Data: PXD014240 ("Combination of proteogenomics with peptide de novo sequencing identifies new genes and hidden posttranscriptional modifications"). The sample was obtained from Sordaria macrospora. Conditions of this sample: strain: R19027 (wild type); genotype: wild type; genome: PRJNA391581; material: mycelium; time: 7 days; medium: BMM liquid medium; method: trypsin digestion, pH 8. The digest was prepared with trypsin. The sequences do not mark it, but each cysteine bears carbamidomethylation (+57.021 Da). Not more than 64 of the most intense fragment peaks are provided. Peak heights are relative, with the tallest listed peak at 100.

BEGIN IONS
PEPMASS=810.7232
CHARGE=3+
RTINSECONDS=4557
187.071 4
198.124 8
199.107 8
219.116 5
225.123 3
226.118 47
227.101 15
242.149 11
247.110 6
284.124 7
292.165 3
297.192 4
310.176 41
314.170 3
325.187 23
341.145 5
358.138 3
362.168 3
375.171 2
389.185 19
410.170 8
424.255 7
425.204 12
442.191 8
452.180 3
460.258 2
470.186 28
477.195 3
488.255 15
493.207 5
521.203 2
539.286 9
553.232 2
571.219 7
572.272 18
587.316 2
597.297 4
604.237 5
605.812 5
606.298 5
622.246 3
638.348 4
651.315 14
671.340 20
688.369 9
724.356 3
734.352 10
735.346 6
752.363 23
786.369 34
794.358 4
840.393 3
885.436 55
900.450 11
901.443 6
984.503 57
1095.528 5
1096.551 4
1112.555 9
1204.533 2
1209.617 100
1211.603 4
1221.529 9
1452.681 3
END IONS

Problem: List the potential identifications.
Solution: LQM(+15.99)VYTPEGGEPQVVDVFDYK (high, 99%)

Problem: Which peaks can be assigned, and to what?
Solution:
- 310.18: y2
- 425.20: y3
- 572.27: y4
- 671.34: y5
- 786.37: y6
- 885.44: y7
- 984.50: y8
- 1112.56: y9
- 1209.62: y10
- 1452.68: y13
- 242.15: b2
- 389.19: b3
- 488.26: b4
- 651.32: b5
- 752.36: b6
- 1221.53: b11
- 292.17: y2-H2O
- 1095.53: y9-NH3
- 225.12: b2-NH3
- 325.19: b3-CH4SO
- 424.26: b4-CH4SO
- 587.32: b5-CH4SO
- 688.37: b6-CH4SO
- 734.35: b6-H2O
- 735.35: b6-NH3
- 1204.53: b11-NH3
- 460.26: a4
- 187.07: internal EG
- 198.12: internal PQ-CO
- 199.11: internal TP
- 219.12: internal M(+15.99)V-CO
- 226.12: internal PQ
- 227.10: internal PE
- 247.11: internal M(+15.99)V
- 284.12: internal PEG
- 314.17: internal VVD
- 341.15: internal PEGG
- 362.17: internal YTP
- 375.17: internal QM(+15.99)V
- 470.19: internal PEGGE
- 477.20: internal DVFD
- 539.29: internal PQVVD
- 638.35: internal PQVVDV